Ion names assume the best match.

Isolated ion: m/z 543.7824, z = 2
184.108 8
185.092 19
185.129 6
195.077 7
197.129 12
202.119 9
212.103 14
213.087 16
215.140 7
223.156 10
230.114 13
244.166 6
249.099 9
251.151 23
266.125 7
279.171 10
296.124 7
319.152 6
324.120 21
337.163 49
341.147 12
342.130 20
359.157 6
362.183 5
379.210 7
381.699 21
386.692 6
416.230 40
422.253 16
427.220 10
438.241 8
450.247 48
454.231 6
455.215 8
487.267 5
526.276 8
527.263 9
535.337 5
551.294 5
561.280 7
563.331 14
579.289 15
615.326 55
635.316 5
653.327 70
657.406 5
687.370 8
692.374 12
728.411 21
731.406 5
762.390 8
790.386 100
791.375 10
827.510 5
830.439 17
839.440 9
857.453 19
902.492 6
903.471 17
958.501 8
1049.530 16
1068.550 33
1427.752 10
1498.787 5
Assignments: y2 +IF 279.171, y3 +H 416.230, y5 +AQ 615.326, y6 +I 728.411, y7 +E 857.453, y8 +T 958.501, b2 +QT 230.114, b3 +E 359.157, y4-H2O 526.276, y4-NH3 527.263, y7-H2O 839.440, b2-H2O 212.103, b2-NH3 213.087, b3-H2O 341.147, b3-NH3 342.130, b4-H2O 454.231, b4-NH3 455.215, b6-H2O 653.327, b7-H2O 790.386, b7-NH3 791.375, b8-H2O 903.471, a2 202.119, int IA 185.129, int HI-CO 223.156, int HI 251.151, int QH 266.125, int AQH 337.163, int QHI 379.210, int IAQH 450.247
Leading candidate: QTEIAQHIF - almost certain, 99%
Mods: none
Elemental formula: C49H75N13O15
Theoretical neutral mass: 1085.5506 Da
Share of listed intensity explained: 64%
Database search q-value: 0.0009
Source protein: Methionine--tRNA ligase, cytoplasmic (MES1, P00958)
Protein positions: 294-302
Species: Saccharomyces cerevisiae
Order taken from the database: A5-Q6, I8-F9

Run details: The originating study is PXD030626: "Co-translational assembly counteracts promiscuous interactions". organism=Saccharomyces cerevisiae. Conditions of this sample: material: affinity pull-down eluate. For digestion, trypsin was used. MS used: Orbitrap Fusion Lumos. Where isotope peaks gave a fragment's charge, it was converted to its singly charged m/z.